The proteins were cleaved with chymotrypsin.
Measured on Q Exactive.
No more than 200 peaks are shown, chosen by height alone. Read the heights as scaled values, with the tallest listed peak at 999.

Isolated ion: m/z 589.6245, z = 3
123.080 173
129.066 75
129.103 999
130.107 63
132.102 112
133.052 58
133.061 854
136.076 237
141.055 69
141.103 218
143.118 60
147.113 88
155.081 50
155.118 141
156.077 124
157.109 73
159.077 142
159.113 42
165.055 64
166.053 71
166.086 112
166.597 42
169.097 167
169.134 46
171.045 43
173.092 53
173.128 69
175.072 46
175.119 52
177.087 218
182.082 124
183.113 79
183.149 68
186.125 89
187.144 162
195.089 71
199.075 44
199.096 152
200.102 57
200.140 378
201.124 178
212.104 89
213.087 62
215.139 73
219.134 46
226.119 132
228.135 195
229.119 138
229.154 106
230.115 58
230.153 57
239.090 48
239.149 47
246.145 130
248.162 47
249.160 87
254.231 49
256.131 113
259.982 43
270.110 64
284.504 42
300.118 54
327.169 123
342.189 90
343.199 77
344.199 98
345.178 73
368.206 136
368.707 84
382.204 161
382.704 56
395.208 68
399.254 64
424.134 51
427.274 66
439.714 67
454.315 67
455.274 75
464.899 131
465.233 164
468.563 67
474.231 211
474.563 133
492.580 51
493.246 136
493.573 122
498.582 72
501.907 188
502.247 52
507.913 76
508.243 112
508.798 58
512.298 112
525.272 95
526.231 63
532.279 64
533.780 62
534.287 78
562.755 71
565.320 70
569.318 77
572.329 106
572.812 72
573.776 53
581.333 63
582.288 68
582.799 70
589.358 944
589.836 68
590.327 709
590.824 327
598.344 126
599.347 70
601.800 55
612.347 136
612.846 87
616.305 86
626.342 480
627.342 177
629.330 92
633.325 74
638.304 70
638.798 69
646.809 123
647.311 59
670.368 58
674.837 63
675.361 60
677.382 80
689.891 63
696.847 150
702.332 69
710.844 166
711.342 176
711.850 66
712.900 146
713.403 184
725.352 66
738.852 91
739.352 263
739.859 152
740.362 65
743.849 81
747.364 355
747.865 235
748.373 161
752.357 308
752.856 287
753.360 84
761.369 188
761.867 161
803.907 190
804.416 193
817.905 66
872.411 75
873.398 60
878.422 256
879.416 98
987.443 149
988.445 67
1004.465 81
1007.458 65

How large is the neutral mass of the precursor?
1765.852 Da, the result of (m/z minus 1.00728) times 3.

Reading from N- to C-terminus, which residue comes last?
Residue: asparagine (N).

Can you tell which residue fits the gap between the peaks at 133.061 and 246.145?
With a residue mass of 113.084, leucine or isoleucine (L/I) matches the gap of 113.084.

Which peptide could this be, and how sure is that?
- RGAGLGGGHDEREQTLN, very high, 99%

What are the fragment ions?
- 133.061: y1
- 219.134: b5-18^2
- 228.135: y2-18
- 229.119: y2-17
- 246.145: y2
- 342.189: b4
- 343.199: int. QTL
- 382.204: b9^2
- 382.704: b9^2+i
- 439.714: b10^2
- 455.274: b5
- 512.298: b6
- 562.755: y9-17^2
- 569.318: b7
- 573.776: b12-17^2
- 582.288: b12^2
- 598.344: a8
- 599.347: a8+i
- 626.342: b8
- 627.342: b8+i
- 638.304: b13-17^2
- 646.809: b13^2
- 647.311: b13^2+i
- 702.332: b14-17^2
- 710.844: b14^2
- 711.342: b14^2+i
- 711.850: b14^2+2i
- 752.357: b15-18^2
- 752.856: b15-18^2+i
- 753.360: b15-18^2+2i
- 761.369: b15^2
- 761.867: b15^2+i
- 817.905: b16^2
- 872.411: y7-17
- 878.422: b10
- 987.443: y8-17
- 988.445: y8-17+i
- 1004.465: y8
- 1007.458: b11

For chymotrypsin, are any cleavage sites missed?
Yes, 2; the enzyme did not cut after L5 and L16.

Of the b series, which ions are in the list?
b4, b5, b6, b7, b8, b9, b10, b11, b12, b13, b14, b15 and b16.